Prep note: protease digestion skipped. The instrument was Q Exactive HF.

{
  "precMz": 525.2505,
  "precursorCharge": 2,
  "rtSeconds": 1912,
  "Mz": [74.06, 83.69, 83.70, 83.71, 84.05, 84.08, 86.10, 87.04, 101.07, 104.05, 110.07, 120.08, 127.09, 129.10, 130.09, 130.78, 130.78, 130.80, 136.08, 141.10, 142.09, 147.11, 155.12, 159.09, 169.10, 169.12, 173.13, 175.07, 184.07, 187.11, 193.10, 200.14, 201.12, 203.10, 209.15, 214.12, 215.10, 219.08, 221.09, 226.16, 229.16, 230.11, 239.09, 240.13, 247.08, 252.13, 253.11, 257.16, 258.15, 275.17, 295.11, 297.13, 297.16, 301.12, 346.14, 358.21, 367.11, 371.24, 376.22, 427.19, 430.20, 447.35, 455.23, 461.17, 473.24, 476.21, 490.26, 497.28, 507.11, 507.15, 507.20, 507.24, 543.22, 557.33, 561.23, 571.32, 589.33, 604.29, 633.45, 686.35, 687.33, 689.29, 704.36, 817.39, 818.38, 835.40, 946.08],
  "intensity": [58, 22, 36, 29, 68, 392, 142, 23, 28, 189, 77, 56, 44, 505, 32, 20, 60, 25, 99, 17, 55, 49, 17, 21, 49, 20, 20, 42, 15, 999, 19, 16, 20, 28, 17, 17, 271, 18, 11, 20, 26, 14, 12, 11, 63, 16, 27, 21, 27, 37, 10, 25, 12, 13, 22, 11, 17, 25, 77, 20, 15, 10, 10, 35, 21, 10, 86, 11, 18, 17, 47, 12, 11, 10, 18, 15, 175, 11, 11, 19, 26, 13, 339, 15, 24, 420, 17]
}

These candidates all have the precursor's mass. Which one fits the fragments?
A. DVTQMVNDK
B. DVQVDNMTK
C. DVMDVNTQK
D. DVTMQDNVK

Select C (DVMDVNTQK). Matching b and y ions: 3 for A, 3 for B, 10 for C and 3 for D.

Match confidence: very high, 99%
Peak assignments:
187.11,a(2)
129.10,y(1)-18
835.40,y(7)
84.08,imm(K-17)
704.36,y(6)
215.10,b(2)
104.05,imm(M)
589.33,y(5)
490.26,y(4)
376.22,y(3)
84.05,imm(Q-17)
247.08,internal-MD
74.06,imm(T)
147.11,y(1)
275.17,y(2)
461.17,b(4)
130.09,y(1)-17
101.07,imm(Q)
258.15,y(2)-17
687.33,y(6)-17
818.38,y(7)-17
346.14,b(3)
473.24,y(4)-17
257.16,y(2)-18
686.35,y(6)-18
219.08,internal-MD-28
214.12,internal-VN
430.20,internal-DVNT
817.39,y(7)-18
571.32,y(5)-18
230.11,internal-TQ
358.21,y(3)-18